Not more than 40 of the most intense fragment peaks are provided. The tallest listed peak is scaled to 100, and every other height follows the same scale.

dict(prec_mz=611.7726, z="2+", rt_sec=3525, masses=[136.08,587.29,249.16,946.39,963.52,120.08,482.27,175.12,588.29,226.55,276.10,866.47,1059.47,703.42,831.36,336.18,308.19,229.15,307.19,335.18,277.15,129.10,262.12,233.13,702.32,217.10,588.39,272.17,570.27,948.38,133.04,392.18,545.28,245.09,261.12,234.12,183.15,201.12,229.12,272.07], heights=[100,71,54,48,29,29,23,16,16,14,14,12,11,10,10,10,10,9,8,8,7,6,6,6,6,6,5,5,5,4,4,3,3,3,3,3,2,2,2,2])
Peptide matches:
- YLDEDPWER | 99%
Mods: none
Chemical formula: C55H75N13O19
Calculated mass: 1221.5302 Da
Error: +0.4 ppm
Intensity explained: 57%
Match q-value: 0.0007
Neutral mass: 1221.531 Da
Order taken from the database: P6-E8
Peak identities:
- 136.08: imm(Y)
- 587.29: y4+
- 249.16: a2+
- 946.39: y7+
- 175.12: y1+
- 1059.47: y8+
- 831.36: y6+
- 277.15: b2+
- 702.32: y5+
- 570.27: y4-NH3+
- 392.18: b3+
- 201.12: int LD-CO
- 229.12: int LD

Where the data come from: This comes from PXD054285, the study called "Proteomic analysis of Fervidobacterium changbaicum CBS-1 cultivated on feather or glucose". The sample derives from Fervidobacterium changbaicum. Sample details: strain: CBS-1; genome: CP026721. The proteins underwent trypsin digestion. The peptides were measured on Orbitrap Exploris 480.